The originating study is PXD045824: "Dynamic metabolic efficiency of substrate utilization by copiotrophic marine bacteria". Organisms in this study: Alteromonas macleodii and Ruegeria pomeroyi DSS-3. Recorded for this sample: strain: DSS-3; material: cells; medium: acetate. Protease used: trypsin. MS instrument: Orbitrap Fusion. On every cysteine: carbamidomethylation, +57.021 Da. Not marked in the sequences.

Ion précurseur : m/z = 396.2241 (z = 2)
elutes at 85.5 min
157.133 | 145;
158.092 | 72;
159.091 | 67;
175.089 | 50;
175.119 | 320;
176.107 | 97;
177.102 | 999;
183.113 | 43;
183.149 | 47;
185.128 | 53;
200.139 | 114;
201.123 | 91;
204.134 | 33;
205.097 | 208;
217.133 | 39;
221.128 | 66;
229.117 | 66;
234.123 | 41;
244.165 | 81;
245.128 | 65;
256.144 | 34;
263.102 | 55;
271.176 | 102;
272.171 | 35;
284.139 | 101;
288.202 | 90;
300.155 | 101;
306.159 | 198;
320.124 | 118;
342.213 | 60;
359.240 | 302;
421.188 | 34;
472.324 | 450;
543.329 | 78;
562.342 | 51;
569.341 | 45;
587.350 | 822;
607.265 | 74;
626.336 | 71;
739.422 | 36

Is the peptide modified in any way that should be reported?
No, there is none to report.

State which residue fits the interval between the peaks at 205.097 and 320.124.
The distance between the peaks is 115.027, which fits the residue mass of aspartate (D), 115.027.

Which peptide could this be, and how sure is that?
GFDLALR - very high

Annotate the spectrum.
175.119: y1, 288.202: y2, 359.240: y3, 472.324: y4, 587.350: y5, 205.097: b2, 320.124: b3, 158.092: y1-NH3, 271.176: y2-NH3, 342.213: y3-NH3, 569.341: y5-H2O, 177.102: a2, 157.133: internal LA-CO, 185.128: internal LA, 201.123: internal DL-CO, 229.117: internal DL, 263.102: internal FD, 300.155: internal DLA

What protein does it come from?
Methyltransferase domain-containing protein (SPO3754, Q5LM09, Ruegeria pomeroyi), residues 191 to 197.

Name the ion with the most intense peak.
The annotation at m/z 177.102 is a2, which stands for the first 2 residues (GF), charge 1+, minus CO.